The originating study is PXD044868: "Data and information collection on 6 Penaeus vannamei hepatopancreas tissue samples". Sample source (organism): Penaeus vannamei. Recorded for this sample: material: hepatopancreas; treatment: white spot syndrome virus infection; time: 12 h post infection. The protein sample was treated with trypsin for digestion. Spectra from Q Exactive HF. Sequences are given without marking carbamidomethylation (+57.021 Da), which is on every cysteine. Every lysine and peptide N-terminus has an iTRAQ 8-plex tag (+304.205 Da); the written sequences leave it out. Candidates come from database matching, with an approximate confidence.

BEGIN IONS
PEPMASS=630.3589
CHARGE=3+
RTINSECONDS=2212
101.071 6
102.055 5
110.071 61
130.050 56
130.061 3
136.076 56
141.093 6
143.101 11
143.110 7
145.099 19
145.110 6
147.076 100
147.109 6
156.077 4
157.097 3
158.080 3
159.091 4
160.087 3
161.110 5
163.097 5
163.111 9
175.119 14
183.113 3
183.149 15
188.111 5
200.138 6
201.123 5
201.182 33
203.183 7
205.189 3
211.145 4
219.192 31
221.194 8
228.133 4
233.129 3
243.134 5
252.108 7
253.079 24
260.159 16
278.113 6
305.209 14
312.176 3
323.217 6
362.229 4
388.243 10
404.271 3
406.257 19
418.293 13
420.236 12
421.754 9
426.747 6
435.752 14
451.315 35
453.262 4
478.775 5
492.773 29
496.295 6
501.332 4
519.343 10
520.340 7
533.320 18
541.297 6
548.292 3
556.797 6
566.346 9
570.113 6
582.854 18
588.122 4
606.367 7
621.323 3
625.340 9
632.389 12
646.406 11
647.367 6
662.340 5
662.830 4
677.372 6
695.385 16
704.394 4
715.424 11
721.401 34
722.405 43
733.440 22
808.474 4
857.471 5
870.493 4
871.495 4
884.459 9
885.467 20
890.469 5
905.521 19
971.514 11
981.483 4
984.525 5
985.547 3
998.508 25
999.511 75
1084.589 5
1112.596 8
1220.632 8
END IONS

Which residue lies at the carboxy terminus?
K, lysine.

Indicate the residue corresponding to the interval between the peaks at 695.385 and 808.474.
With a residue mass of 113.084, leucine or isoleucine (L/I) matches the gap of 113.089.

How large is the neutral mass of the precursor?
1888.055 Da, from (m/z − 1.00728) × 3.

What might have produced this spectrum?
LDLSHNPIEDK [confident]

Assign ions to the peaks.
| m/z | ion |
|---|---|
| 102.055 | imm E |
| 110.071 | imm H |
| 305.209 | cleaved tag |
| 418.293 | b1 |
| 426.747 | b5-H2O^2 |
| 435.752 | b5^2 |
| 451.315 | y1 |
| 453.262 | y5^2 |
| 492.773 | b6^2 |
| 533.320 | b2 |
| 541.297 | b7^2 |
| 566.346 | y2 |
| 646.406 | b3 |
| 677.372 | y3-H2O |
| 695.385 | y3 |
| 715.424 | b4-H2O |
| 733.440 | b4 |
| 808.474 | y4 |
| 870.493 | b5 |
| 905.521 | y5 |
| 984.525 | b6 |
Further peaks fit a co-eluting peptide: DVLIEGTQHPAGEAGLEAIHR/4 at m/z 630.09, with y1 175.119, y2 312.176, y4 496.295, y5 625.340, b3 632.389, y12 1220.632